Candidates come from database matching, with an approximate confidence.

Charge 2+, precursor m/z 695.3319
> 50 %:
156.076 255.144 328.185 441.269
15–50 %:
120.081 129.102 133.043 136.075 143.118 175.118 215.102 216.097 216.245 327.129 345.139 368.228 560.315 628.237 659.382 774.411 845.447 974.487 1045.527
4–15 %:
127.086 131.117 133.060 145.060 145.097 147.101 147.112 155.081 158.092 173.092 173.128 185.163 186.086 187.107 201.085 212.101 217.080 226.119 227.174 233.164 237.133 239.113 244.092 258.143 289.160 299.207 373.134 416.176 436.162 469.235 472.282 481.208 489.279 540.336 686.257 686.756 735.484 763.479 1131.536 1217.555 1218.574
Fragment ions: 145.097 = a2, 155.081 = b2-H2O, 158.092 = y1-NH3, 173.092 = b2, 175.118 = y1, 258.143 = int(VAS), 289.160 = y2, 327.129 = b3-H2O, 345.139 = b3, 373.134 = int(D(cam)AE), 416.176 = b4, 489.279 = y4, 560.315 = y5, 659.382 = y6, 774.411 = y7, 845.447 = y8, 974.487 = y9, 1045.527 = y10, 1217.555 = y11
Suggested sequence: ATD(cam)AEADVASLNR
Estimated probability: 90%
Modifications: carbamidomethylation on D3 | Calculated monoisotopic mass: 1388.6532 Da | Precursor mass error: -2.8 ppm | Explained intensity: 28% | Backbone bonds with an ion: 10 of 12 | Measured neutral mass: 1388.649 Da

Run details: The origin of the sample is Mus musculus. Conditions of this sample: material: prostate tissue small extracellular vesicles; extract: ultracentrifugation with iodixanol density cushion. Protease for the digest: trypsin. The fragmentation method was HCD, and the measurements were made on Q Exactive HF.